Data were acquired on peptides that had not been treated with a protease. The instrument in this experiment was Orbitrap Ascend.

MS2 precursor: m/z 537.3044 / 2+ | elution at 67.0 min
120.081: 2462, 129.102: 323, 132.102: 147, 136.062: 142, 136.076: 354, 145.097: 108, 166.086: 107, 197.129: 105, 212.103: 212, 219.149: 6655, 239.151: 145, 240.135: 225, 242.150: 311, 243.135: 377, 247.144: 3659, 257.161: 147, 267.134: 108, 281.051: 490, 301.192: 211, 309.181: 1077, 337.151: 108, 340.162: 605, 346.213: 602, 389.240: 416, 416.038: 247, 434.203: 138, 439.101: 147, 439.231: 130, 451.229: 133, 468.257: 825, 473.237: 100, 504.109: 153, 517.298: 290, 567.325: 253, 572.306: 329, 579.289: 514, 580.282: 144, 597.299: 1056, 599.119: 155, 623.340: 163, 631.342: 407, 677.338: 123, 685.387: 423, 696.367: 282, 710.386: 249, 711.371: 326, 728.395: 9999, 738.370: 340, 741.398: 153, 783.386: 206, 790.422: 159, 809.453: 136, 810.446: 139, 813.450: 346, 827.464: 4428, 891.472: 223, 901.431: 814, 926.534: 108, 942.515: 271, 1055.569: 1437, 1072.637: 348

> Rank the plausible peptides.
- FVVPNQKEL - high

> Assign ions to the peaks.
728.40	y6
219.15	a2
827.46	y7
247.14	b2
120.08	immonium F
597.30	internal PNQKE
468.26	internal PNQK
340.16	internal PNQ
346.21	b3
389.24	y3
631.34	y5
243.14	y2-H2O
711.37	y6-NH3
517.30	y4
942.52	b8
710.39	y6-H2O
212.10	internal PN
257.16	internal QK
132.10	y1
809.45	y7-H2O
439.23	internal VPNQ
926.53	y8
197.13	internal VP

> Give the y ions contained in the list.
y1, y3, y4, y5, y6, y7 and y8.

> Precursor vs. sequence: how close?
The theoretical m/z is 537.3031, which gives an error of +2.4 ppm.